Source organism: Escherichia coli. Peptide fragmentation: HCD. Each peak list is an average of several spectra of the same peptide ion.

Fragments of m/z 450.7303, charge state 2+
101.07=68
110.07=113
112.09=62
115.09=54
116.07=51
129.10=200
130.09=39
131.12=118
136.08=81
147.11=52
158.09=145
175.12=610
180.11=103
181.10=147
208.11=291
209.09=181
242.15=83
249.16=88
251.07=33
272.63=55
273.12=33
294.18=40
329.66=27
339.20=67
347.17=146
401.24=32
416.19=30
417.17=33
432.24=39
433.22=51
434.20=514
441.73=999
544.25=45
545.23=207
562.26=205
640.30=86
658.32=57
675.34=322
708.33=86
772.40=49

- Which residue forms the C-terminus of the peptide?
  It is arginine (R).

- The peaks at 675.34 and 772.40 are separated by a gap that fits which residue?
  The separation is 97.06, consistent with proline (P) at residue mass 97.05.

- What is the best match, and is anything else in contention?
  QPLQSGDR
P(correct): 0.99

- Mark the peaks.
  {"175.12": "y1", "347.17": "y3", "434.20": "y4", "562.26": "y5", "675.34": "y6", "772.40": "y7", "339.20": "b3", "158.09": "y1-NH3", "273.12": "y2-NH3", "416.19": "y4-H2O", "417.17": "y4-NH3", "544.25": "y5-H2O", "545.23": "y5-NH3", "272.63": "y5-H2O^2", "658.32": "y6-NH3", "329.66": "y6-NH3^2", "208.11": "b2-H2O", "209.09": "b2-NH3", "708.33": "b7-H2O", "101.07": "a1", "441.73": "parent-H2O^2", "242.15": "internal-LQ", "112.09": "imm R-NH3"}